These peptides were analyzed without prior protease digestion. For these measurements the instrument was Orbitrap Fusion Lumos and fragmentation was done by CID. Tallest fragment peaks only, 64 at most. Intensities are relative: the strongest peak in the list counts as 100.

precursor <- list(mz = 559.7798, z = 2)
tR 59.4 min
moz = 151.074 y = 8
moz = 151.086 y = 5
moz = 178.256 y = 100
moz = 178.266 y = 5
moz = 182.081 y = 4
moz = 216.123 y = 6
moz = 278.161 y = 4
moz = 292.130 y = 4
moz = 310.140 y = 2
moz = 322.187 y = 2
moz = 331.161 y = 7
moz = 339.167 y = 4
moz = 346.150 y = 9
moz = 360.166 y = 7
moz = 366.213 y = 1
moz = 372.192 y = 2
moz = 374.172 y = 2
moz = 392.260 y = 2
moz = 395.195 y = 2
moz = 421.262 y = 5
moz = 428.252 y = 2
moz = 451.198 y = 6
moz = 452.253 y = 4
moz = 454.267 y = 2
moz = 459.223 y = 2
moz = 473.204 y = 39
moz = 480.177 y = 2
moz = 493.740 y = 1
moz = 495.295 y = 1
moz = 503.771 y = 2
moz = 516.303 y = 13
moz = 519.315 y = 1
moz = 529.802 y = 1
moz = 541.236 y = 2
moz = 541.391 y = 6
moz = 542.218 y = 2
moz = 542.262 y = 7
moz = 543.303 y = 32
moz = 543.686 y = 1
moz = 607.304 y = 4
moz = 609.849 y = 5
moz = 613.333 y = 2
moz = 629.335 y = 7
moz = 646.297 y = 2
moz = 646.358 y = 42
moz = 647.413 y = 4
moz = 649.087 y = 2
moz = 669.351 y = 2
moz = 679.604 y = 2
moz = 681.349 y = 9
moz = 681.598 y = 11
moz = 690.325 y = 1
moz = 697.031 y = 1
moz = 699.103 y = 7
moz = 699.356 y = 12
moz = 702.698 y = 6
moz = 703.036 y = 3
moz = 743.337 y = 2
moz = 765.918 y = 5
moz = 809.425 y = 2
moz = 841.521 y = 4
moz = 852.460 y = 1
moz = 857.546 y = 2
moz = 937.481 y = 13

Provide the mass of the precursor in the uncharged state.
By the relation M = (m/z − 1.00728) × 2, M is 1117.545 Da.

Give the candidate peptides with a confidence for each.
1. LVYNGVYQY (prob. 0.99)

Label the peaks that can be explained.
y1 182.08
y2-H2O 292.13
y2 310.14
y3 473.20
b6-NH3 629.34
b6 646.36
y6 743.34
b7 809.43
b8 937.48

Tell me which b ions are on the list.
b6, b7 and b8.

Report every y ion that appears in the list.
y1, y2, y3 and y6.